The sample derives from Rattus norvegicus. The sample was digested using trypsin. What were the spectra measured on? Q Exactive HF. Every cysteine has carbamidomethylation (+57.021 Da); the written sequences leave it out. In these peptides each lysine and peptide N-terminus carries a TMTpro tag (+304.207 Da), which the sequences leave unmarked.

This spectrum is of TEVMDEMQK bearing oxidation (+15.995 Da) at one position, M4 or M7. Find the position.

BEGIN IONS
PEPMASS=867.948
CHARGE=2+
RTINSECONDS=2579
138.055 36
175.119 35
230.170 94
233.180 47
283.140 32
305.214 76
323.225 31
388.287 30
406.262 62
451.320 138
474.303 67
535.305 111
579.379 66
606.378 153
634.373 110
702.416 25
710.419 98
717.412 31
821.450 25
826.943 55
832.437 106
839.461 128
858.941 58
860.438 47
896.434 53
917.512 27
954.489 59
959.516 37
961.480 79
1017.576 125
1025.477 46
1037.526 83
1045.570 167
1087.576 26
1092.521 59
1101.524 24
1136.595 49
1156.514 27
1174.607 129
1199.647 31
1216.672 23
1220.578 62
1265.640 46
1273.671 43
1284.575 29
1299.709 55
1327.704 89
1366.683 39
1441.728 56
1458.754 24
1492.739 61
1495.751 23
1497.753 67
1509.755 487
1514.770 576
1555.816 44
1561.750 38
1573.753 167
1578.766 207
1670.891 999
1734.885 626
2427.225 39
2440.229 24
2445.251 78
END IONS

It is M4, and not M7, that fits y3 at 710.419, y4 at 839.461 and y5 at 954.489. The modified site is M4, giving TEVM(ox)DEMQK.

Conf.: secure, 99%
Annotated peaks: 305.214 tag ion, 406.262 b1, 451.320 y1, 535.305 b2, 579.379 y2, 606.378 a3, 634.373 b3, 710.419 y3, 717.412 b4-CH4SO, 821.450 y4-H2O, 832.437 b5-CH4SO, 839.461 y4, 858.941 p-H2O++, 896.434 b5, 954.489 y5, 961.480 b6-CH4SO, 1025.477 b6, 1037.526 y6-CH4SO, 1092.521 b7-CH4SO, 1101.524 y6, 1136.595 y7-CH4SO, 1156.514 b7, 1220.578 b8-CH4SO, 1265.640 y8-CH4SO, 1284.575 b8, 1734.885 p